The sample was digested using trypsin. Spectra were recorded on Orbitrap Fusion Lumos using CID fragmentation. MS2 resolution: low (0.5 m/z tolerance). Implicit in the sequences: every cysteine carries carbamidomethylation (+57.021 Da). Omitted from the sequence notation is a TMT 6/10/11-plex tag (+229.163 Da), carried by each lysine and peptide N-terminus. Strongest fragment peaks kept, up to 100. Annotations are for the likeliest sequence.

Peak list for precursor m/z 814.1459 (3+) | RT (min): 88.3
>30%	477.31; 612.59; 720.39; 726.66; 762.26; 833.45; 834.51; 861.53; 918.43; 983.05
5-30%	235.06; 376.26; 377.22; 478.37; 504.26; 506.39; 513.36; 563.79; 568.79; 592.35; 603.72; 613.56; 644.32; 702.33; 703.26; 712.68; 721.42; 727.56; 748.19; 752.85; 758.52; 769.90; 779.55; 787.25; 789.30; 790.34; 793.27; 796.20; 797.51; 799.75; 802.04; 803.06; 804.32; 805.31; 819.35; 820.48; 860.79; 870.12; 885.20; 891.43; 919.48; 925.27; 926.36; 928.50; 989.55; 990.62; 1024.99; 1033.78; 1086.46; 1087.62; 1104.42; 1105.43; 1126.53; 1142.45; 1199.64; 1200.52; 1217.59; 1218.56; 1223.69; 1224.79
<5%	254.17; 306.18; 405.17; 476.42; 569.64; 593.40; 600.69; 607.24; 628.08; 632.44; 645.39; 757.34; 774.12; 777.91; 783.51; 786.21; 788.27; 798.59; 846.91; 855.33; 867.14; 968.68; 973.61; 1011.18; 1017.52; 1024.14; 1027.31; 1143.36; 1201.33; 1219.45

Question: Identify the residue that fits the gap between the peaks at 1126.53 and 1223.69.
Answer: With a residue mass of 97.05, proline (P) matches the gap of 97.16.

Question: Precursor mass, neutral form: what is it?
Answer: 2439.416 Da; that is (m/z − 1.00728) times 3.

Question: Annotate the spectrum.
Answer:
  376.26 y1 +K
  477.31 y2 +T
  592.35 y3 +D
  819.35 y5 +VQ
  918.43 y6 +V
  989.55 y7 +A
  1126.53 y8 +H
  1223.69 y9 +P
  612.59 y9²⁺
  712.68 y11²⁺ +SL
  804.32 y13²⁺ +PS
  506.39 b2 +YI
  607.24 b3 +T
  833.45 b5 +LL
  1017.52 b7 +PS
  1217.59 b9 +SL
  726.66 b11²⁺ +PH
  762.26 b12²⁺ +A
  925.27 b15²⁺ +VVQ
  983.05 b16²⁺ +D
  720.39 y4 or b4
  860.79 y14²⁺ or b14²⁺
  1024.99 y17²⁺ or b17-NH3²⁺
  478.37 y2 isotope
  593.40 y3 isotope
  834.51 b5 isotope
  919.48 y6 isotope
  990.62 y7 isotope

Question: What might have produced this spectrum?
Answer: YITLLPSSLPHAVVQDTK
Posterior probability: 0.99
Also possible: nothing close

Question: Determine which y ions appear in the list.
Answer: y1, y2, y3, y5, y6, y7, y8, y9, y11 and y13.

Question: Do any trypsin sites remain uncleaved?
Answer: Zero missed sites.

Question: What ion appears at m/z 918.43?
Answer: The peak at m/z 918.43 is assigned to y6, which represents the last 6 residues (VVQDTK), charge 1+.